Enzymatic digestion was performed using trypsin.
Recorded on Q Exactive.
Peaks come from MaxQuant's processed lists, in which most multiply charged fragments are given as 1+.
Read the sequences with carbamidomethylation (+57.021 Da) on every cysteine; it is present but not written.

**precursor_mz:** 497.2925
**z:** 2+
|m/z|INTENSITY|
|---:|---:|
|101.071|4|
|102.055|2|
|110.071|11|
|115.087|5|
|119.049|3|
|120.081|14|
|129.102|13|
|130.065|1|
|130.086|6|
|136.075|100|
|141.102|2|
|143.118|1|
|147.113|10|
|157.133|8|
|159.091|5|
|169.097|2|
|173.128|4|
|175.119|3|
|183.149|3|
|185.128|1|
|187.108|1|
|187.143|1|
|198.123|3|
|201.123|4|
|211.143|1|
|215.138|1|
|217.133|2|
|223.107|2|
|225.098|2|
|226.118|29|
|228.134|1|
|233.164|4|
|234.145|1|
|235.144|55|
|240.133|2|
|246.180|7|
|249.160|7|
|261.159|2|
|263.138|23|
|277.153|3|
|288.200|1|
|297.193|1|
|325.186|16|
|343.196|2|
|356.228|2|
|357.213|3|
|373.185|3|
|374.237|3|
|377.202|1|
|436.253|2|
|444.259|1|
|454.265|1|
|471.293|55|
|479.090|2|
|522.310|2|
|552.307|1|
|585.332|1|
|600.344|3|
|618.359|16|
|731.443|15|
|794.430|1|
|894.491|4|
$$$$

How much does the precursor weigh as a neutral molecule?
By the relation M = (m/z − 1.00728) × 2, M is 992.570 Da.

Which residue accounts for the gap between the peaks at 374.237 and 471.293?
Gap of 97.056 observed, consistent with residue mass 97.053 for proline (P).

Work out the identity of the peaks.
imm Q: 101.071
imm F: 120.081
y1-H2O: 129.102
y1-NH3: 130.086
imm Y: 136.075
y1: 147.113
int. PQ-CO: 198.123
int. PQ: 226.118
int. QV: 228.134
int. LF-CO: 233.164
a2: 235.144
y2: 246.180
int. YL-CO: 249.160
int. LF: 261.159
b2: 263.138
int. YL: 277.153
int. PQV: 325.186
y3-H2O: 356.228
y3-NH3: 357.213
int. FPQ: 373.185
y3: 374.237
y4-NH3: 454.265
y4: 471.293
y5: 618.359
y6: 731.443

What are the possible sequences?
VYLFPQVK
Confidence: secure
Not ruled out: -

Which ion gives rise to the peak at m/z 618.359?
The ion observed at m/z 618.359 is y5. It represents the last 5 residues (FPQVK), charge 1+.

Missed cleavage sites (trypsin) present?
Missed cleavages: none.

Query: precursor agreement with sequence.
Error +0.9 ppm vs. calculated m/z 497.2920.

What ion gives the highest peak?
That peak, m/z 136.075, is imm Y: the immonium ion of tyrosine.